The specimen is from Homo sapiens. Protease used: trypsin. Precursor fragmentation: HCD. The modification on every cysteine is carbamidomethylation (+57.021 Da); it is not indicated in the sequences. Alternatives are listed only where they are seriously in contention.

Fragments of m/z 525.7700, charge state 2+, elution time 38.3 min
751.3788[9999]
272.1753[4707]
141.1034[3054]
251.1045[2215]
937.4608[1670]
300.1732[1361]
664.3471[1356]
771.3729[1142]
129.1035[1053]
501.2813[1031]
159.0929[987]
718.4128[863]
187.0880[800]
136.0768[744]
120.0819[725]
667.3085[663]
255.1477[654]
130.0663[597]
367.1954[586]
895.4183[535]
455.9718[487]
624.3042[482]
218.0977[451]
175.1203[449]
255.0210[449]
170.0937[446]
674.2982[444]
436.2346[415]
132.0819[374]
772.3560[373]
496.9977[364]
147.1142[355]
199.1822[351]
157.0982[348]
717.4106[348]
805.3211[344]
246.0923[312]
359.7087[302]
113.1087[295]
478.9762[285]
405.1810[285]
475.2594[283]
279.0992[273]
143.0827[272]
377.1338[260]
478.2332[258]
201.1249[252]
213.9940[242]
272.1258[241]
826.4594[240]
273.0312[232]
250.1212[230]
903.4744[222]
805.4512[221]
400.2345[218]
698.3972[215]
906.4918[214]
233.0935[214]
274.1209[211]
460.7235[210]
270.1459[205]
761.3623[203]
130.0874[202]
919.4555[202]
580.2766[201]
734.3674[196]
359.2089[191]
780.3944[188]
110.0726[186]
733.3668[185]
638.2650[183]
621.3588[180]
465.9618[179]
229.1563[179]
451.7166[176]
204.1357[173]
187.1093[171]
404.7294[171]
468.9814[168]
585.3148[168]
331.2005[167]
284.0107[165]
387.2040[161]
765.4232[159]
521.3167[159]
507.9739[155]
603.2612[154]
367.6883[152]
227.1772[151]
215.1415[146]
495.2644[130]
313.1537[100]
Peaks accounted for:
y1 +R 175.1203
y2 +P 272.1753
y3 +Q 400.2345
y4 +T 501.2813
y5 +Y 664.3471
y6 +S 751.3788
y7 +W 937.4608
b2 +IW 300.1732
b3 +S 387.2040
y2-NH3 255.1477
y6-H2O 733.3668
y7-H2O 919.4555
y7-NH3²⁺ 460.7235
b6-H2O 761.3623
a3 359.2089
internal SY-H2O 233.0935
internal SY 251.1045
internal WS 274.1209
immonium Y 136.0768
immonium W 159.0929
Top candidate: IWSYTQPR
Assignment confidence: 0.90
Modified residues: none
Elemental formula: C49H71N13O13
Calculated mass: 1049.5294 Da
Precursor mass error: -3.8 ppm
Intensity explained: 51%
Backbone bonds with an ion: 7 of 7
Source protein: Interleukin-17 receptor C (IL17RC, Q8NAC3)
Taxon: Homo sapiens
Precursor neutral mass: 1049.525 Da
Stretches of unproven order: none